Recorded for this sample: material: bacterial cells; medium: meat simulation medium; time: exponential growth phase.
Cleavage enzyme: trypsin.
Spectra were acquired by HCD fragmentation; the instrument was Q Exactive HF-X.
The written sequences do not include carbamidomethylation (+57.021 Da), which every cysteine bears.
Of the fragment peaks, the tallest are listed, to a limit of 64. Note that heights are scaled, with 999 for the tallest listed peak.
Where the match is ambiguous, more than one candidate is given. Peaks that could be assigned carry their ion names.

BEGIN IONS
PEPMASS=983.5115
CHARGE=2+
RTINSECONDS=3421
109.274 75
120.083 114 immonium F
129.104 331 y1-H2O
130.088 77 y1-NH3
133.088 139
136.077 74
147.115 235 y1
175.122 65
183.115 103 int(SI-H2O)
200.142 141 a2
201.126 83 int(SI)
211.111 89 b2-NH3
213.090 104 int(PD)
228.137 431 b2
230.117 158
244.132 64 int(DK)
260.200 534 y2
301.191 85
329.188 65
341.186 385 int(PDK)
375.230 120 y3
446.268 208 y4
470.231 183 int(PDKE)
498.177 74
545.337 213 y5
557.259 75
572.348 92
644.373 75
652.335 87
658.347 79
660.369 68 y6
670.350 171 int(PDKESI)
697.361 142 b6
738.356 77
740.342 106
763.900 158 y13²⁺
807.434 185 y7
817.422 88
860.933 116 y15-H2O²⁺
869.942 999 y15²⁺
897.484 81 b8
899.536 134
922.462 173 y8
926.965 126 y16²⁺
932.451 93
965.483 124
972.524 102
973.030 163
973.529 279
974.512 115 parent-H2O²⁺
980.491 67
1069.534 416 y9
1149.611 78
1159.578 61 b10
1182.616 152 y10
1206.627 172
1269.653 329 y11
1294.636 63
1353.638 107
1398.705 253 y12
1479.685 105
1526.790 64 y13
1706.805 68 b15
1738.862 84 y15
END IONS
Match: LNPDKESIFDFDVADIK
Estimated probability: 0.99
Mods: none | Mass error: +18.0 ppm | Intensity explained: 71% | Cleavages seen: 15 of 16 | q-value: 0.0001 | Order not fixed by the main ion series: P3-D4